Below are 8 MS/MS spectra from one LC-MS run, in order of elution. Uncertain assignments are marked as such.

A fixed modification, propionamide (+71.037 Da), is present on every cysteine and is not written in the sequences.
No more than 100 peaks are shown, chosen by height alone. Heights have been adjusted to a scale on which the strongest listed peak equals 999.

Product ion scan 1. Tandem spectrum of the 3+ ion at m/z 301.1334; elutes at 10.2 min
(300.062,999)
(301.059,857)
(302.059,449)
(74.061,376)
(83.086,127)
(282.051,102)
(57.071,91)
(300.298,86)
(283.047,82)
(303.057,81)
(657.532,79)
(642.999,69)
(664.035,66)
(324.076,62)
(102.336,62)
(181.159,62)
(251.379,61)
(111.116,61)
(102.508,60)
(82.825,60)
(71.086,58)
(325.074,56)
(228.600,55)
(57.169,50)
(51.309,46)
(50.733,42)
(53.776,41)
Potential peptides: no confident match

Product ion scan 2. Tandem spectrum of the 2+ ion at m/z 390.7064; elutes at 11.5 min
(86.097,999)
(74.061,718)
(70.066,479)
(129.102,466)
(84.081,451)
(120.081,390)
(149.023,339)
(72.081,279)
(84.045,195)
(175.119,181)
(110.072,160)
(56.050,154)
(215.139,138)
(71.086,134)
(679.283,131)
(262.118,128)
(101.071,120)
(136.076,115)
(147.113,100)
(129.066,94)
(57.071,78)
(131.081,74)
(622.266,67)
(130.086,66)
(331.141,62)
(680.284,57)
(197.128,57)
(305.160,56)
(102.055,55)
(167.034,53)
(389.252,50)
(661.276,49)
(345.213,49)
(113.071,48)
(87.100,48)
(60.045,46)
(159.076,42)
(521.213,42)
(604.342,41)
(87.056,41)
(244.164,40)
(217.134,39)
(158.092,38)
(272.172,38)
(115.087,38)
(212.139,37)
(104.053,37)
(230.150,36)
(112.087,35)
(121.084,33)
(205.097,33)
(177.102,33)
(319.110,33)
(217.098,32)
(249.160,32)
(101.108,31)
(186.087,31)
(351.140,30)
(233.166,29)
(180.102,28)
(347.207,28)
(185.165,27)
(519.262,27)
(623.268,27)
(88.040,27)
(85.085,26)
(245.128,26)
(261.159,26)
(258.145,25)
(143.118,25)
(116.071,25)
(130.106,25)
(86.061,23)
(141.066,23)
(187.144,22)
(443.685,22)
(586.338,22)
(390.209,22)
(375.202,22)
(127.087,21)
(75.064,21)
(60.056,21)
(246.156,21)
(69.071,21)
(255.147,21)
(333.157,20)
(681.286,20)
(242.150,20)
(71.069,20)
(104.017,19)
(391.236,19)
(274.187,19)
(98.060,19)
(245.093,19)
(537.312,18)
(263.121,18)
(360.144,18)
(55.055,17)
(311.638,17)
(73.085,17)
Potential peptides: not identified

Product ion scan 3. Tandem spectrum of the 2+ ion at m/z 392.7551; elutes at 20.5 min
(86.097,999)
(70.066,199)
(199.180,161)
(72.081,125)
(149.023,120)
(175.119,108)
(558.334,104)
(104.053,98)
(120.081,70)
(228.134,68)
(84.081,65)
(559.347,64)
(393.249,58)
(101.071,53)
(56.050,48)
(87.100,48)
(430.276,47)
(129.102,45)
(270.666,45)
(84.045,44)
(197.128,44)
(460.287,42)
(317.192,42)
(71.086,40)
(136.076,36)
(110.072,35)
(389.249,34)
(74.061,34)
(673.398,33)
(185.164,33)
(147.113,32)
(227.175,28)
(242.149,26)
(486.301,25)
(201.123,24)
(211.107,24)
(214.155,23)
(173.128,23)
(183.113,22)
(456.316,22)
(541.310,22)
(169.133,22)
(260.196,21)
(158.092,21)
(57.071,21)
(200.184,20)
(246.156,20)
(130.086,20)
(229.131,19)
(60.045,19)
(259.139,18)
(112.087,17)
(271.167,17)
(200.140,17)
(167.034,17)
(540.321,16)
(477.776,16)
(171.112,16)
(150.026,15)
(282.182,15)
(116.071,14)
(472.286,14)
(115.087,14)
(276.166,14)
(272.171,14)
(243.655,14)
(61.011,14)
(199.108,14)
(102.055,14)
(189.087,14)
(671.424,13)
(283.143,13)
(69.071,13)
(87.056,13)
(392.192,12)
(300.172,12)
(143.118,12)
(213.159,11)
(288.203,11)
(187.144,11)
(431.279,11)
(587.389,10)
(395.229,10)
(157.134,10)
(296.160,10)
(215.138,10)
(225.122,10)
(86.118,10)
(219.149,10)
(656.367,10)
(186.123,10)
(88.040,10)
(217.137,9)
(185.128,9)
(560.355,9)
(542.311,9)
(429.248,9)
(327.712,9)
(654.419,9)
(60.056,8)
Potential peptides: no reliable match

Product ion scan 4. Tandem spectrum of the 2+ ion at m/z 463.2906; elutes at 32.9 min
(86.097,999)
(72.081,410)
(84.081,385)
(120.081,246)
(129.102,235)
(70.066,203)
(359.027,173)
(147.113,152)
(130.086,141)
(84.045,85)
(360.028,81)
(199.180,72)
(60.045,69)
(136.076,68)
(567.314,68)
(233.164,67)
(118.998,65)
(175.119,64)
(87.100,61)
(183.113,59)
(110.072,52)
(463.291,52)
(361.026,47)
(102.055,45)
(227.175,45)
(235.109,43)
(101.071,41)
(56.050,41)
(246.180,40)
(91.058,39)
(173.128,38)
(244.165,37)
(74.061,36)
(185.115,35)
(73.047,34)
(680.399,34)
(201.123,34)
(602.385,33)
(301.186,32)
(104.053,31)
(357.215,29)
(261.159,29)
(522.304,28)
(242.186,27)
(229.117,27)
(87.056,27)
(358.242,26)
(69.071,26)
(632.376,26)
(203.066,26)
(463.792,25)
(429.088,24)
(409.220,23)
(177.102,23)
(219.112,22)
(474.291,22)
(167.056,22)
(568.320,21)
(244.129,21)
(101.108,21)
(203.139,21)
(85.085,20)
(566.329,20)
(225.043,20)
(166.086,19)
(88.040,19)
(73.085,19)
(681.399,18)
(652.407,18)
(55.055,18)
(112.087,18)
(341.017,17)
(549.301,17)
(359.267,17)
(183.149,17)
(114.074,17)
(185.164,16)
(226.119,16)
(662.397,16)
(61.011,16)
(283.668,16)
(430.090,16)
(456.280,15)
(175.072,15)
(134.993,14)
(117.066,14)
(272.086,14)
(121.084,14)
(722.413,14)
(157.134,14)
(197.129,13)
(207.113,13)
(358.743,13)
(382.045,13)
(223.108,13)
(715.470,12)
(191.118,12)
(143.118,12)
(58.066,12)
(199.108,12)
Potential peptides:
- [-17.0265]-QVLKDLVK - 0.80
Peak labels:
147.113 → y1
246.180 → y2
359.267 → y3
474.291 → y4
602.385 → y5
715.470 → y6
358.242 → y6 2+
567.314 → b5
680.399 → b6
129.102 → y1-H2O
130.086 → y1-NH3
456.280 → y4-H2O
549.301 → b5-H2O
662.397 → b6-H2O
84.045 → a1
183.113 → a2
652.407 → a6
463.291 → precursor 2+
357.215 → internal LKD
72.081 → immonium V
84.081 → immonium K-NH3
86.097 → immonium L/I
88.040 → immonium D
101.071 → immonium Q
101.108 → immonium K
73.085 → immonium V M+1
85.085 → immonium K-NH3 M+1
87.100 → immonium L/I M+1
358.743 → y6 2+ M+1
463.792 → precursor 2+ M+1
568.320 → b5 M+1
681.399 → b6 M+1

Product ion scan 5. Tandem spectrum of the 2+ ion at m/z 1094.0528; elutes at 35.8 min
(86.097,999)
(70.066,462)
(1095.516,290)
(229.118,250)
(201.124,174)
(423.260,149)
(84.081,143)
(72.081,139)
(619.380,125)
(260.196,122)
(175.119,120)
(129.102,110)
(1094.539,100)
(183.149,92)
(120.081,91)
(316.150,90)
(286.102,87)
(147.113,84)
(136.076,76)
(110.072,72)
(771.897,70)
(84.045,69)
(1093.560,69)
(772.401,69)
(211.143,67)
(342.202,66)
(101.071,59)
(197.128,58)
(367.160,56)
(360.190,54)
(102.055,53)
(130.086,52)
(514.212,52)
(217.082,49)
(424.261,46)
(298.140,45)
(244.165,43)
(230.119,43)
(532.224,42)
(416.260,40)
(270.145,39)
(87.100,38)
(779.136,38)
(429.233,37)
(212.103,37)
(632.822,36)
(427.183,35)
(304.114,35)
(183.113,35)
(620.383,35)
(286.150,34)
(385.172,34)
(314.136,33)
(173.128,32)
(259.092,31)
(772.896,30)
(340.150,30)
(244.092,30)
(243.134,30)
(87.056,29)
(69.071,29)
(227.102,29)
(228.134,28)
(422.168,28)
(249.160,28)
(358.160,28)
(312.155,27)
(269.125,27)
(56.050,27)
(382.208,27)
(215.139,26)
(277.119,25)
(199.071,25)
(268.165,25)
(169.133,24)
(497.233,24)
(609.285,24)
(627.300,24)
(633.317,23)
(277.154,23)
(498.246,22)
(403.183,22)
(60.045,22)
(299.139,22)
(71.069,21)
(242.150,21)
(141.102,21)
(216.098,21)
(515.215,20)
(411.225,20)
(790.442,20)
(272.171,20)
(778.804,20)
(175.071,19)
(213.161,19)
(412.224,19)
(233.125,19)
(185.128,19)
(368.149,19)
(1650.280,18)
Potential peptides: unknown

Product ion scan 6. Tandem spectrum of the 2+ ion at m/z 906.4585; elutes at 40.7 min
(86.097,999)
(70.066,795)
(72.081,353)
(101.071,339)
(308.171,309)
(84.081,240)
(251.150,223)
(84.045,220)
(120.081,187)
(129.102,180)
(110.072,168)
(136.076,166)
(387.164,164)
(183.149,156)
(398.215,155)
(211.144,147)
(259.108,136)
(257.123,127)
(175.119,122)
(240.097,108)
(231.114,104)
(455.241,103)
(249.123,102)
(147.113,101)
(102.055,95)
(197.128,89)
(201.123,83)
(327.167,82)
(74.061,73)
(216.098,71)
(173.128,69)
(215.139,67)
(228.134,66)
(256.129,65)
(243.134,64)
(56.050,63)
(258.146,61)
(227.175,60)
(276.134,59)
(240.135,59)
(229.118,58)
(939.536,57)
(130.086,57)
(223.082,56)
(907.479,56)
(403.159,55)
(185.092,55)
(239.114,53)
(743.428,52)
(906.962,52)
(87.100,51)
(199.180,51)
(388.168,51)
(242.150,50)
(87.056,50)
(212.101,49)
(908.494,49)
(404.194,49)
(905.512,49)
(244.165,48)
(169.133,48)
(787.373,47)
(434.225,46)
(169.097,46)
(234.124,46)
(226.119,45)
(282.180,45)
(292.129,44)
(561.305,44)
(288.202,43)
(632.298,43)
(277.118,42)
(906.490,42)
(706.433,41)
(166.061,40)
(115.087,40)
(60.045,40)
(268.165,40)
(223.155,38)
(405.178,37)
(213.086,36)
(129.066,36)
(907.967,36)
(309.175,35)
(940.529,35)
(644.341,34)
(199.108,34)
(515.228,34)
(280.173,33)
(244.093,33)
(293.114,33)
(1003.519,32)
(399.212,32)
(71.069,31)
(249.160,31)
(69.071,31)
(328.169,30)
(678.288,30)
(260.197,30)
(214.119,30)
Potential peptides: unknown

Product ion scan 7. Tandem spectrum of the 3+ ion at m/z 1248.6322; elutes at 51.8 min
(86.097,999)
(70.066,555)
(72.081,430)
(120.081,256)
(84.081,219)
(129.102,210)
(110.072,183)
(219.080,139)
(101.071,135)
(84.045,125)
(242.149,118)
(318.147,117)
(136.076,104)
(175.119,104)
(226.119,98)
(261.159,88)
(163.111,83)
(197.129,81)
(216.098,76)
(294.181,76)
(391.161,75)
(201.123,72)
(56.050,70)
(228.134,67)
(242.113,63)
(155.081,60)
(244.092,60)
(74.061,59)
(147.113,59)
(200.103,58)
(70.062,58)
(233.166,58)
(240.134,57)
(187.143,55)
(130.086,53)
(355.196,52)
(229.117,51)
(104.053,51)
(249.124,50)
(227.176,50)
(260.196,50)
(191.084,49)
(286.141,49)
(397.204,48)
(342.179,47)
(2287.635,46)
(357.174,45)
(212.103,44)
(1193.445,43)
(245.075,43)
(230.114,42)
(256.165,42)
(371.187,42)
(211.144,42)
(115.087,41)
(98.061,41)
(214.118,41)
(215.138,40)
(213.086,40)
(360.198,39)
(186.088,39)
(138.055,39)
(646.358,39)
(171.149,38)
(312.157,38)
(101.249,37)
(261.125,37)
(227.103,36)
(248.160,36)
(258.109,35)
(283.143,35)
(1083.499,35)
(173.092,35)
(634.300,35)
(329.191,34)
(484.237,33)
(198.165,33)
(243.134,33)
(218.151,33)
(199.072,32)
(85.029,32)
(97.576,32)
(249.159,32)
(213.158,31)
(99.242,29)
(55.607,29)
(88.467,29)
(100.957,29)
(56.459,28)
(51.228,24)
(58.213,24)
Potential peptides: no peptide assigned

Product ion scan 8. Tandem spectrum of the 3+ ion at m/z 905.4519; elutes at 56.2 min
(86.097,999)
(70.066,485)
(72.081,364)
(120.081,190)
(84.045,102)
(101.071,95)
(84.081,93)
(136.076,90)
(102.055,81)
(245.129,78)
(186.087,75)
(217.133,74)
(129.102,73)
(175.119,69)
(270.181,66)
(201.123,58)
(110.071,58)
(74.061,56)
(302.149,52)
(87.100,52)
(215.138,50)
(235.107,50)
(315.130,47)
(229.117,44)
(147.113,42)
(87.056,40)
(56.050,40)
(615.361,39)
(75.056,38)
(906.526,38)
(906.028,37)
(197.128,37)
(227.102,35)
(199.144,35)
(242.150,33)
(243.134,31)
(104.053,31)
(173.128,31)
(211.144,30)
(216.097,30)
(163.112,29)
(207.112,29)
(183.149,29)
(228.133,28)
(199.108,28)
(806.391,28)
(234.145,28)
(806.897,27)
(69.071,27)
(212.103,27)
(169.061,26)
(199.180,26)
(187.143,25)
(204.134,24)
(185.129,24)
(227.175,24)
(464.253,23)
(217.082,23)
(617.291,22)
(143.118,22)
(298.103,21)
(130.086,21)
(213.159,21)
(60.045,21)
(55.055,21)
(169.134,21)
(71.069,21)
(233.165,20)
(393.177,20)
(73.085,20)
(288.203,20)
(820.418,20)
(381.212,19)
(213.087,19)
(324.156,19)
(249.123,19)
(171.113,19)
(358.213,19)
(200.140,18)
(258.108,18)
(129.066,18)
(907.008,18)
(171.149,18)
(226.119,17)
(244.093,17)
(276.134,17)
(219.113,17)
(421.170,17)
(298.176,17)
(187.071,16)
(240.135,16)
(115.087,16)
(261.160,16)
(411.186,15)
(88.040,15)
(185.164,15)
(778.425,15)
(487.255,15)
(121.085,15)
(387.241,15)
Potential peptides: unknown

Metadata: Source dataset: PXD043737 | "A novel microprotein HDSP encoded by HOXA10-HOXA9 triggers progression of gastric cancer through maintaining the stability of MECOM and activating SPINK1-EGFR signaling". Sampled organism(s): Homo sapiens. The enzyme used for digestion was trypsin. Fragmentation: HCD; instrument: Q Exactive HF.